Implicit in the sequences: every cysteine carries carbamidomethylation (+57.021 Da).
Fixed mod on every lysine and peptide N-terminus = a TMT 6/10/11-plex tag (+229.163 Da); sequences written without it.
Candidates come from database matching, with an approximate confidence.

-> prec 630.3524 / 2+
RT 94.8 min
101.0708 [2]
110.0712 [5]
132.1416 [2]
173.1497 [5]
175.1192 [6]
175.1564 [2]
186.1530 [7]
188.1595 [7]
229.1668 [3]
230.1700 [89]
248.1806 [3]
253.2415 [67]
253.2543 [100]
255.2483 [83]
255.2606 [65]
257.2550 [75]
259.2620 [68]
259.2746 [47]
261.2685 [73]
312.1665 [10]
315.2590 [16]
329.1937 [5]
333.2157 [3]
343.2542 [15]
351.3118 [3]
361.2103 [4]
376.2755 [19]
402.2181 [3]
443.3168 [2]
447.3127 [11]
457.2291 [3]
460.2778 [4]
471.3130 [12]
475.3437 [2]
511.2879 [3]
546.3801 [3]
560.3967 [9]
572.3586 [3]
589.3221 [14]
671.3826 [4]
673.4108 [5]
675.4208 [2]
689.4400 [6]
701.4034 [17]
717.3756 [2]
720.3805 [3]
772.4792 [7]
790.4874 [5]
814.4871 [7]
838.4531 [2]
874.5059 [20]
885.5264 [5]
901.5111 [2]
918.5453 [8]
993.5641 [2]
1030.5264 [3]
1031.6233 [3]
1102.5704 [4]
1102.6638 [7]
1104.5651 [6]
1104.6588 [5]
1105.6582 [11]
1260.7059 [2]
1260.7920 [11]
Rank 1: MVEIQTPGR (prob. 0.90)
Modifications: only the fixed ones
Chemical formula: C51[13C]4H95N14[15N]O16S
Monoisotopic mass: 1258.6906 Da
Explained intensity: 14%
From protein: Calpain, invertebrate (MGAL_10B085742, A0A8B6BV54)
Protein positions: 167-175
Organism: Mytilus galloprovincialis
Observed mass: 1258.690 Da
Explained peaks:
* 175.1192 = y1 +R
* 329.1937 = y3 +PG
* 671.3826 = y6 +IQT
* 361.2103 = b1 +M
* 460.2778 = b2 +V
* 589.3221 = b3 +E
* 312.1665 = y3-NH3
* 333.2157 = a1
* 101.0708 = Q immonium
* 230.1700 = intact tag
Likely co-fragmented peptide: GDKDFPPEAVK, charge 3, m/z 630.70; its peaks: y1 376.2755, b2 402.2181, y2 475.3437, y3 546.3801, y4 675.4208, y5 772.4792, b4 874.5059

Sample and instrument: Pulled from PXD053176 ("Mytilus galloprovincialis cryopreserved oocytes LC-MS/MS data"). The sample was prepared from Mytilus galloprovincialis. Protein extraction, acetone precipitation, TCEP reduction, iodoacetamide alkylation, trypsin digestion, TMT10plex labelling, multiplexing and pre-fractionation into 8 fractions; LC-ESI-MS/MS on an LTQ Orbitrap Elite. Sample conditions: material: oocytes; multiplexed conditions: seawater control, DMSO 1.5 M, ethylene glycol 1.5 M, each cryoprotectant with flash freezing or monitored slow freezing; fraction: 5. Cleavage enzyme: trypsin. The mass spectrometer was LTQ Orbitrap Elite.